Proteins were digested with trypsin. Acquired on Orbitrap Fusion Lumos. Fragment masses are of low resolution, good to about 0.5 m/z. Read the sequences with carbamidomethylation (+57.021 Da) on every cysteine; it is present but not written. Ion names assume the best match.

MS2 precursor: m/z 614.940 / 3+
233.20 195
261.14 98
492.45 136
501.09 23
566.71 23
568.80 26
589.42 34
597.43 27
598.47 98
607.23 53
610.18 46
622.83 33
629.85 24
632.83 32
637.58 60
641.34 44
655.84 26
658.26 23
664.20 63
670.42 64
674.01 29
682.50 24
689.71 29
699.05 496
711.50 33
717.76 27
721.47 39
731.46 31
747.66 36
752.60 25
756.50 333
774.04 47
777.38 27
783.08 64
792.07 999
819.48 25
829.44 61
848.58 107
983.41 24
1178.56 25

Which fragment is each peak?
  607.23 y4
  983.41 y7
  492.45 y7²⁺
  598.47 y9²⁺
  670.42 y11²⁺
  699.05 y12²⁺
  756.50 y13²⁺
  792.07 y14²⁺
  848.58 y15²⁺
  261.14 b2
  233.20 a2

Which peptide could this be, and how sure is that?
FLADGGSPDTCDEFRR, probability 99%

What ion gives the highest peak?
That peak, m/z 792.07, is y14²⁺: the last 14 residues (ADGGSPDTCDEFRR), charge 2+.

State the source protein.
Ankyrin repeat domain-containing protein 2 (ANKRD2, A0A6J0V636), residues 135 to 150.

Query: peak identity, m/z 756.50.
What appears at m/z 756.50 is y13²⁺, namely the last 13 residues (DGGSPDTCDEFRR), charge 2+.

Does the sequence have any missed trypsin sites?
No cut occurred after R15, so the count is 1.